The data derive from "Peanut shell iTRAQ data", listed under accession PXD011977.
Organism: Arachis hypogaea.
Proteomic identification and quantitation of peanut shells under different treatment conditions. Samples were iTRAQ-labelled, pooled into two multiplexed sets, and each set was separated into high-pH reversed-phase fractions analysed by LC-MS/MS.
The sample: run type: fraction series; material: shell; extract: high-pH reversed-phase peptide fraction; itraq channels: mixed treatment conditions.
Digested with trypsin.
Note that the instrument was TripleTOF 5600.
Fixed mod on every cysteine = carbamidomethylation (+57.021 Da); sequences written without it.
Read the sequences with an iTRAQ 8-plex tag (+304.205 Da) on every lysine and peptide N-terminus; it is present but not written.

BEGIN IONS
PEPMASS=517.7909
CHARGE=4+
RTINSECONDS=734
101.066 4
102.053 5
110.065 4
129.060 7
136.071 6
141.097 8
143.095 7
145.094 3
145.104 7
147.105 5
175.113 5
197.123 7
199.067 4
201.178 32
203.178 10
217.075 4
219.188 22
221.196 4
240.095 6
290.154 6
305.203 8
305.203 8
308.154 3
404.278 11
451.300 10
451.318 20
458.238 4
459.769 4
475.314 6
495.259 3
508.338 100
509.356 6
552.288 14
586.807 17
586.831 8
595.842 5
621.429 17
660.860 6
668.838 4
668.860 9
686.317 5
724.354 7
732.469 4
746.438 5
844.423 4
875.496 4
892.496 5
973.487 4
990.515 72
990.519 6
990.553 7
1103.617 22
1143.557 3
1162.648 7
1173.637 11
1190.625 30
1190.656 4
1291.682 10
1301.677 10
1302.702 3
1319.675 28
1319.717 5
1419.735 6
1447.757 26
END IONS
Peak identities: 451.32: y1 +K, 508.34: y2 +G, 621.43: y3 +I, 404.28: b1 +V, 475.31: b2 +A, 746.44: b4 +RD, 875.50: b5 +E, 990.52: b6 +D, 1103.62: b7 +L, 1190.63: b8 +S, 1319.68: b9 +E, 1447.76: b10 +Q, 732.47: y4-NH3, 1419.74: y10-H2O, 973.49: b6-NH3, 586.81: b8-H2O^2+, 1301.68: b9-H2O, 1291.68: a9
Likeliest peptide: VARDEDLSEQIGK
Estimated confidence: 99%
PTMs: only the fixed ones
Formula: C74[13C]14H150N24[15N]2O30
Calculated mass: 2067.1422 Da
Mass error: -3.7 ppm
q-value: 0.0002
Measured neutral mass: 2067.134 Da